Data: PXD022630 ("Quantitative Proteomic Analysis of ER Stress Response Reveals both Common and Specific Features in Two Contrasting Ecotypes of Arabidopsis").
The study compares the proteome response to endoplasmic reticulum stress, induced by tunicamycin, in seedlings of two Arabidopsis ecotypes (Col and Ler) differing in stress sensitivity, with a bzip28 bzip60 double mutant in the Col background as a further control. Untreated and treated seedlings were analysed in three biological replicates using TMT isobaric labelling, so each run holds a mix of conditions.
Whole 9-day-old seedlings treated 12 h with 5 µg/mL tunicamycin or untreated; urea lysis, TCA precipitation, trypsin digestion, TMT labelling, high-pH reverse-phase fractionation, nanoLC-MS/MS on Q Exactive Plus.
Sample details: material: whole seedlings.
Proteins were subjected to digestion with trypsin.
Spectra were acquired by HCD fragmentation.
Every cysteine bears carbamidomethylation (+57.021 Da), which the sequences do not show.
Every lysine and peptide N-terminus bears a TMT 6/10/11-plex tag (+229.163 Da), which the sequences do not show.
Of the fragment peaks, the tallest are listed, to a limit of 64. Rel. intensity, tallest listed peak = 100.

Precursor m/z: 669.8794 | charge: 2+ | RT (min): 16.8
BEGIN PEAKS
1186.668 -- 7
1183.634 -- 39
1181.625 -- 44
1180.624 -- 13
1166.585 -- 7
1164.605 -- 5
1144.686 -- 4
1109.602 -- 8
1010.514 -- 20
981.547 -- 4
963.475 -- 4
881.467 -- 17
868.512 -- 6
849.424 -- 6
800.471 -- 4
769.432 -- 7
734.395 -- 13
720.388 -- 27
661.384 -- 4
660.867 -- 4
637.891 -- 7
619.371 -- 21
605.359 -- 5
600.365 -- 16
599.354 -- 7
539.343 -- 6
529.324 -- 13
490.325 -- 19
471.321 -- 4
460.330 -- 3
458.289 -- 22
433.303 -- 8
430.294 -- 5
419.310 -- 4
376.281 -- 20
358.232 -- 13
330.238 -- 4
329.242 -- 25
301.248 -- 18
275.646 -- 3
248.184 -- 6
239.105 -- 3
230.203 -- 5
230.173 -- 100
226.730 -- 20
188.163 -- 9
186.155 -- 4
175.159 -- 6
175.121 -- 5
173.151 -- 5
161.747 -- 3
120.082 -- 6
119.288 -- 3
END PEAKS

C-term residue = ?
K, lysine.

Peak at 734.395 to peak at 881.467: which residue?
A gap of 147.072 fits phenylalanine (F), residue mass 147.068.

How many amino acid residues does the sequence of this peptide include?
Number of residues: 8.

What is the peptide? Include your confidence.
1. VEFDEGGK, 99%

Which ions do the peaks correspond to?
120.082 (imm. F) | 230.173 (tag ion) | 301.248 (a1) | 329.242 (b1) | 376.281 (y1) | 430.294 (a2) | 433.303 (y2) | 458.289 (b2) | 490.325 (y3) | 605.359 (b3) | 619.371 (y4) | 660.867 (p-18^2+) | 720.388 (b4) | 734.395 (y5) | 849.424 (b5) | 881.467 (y6) | 963.475 (b7) | 1010.514 (y7)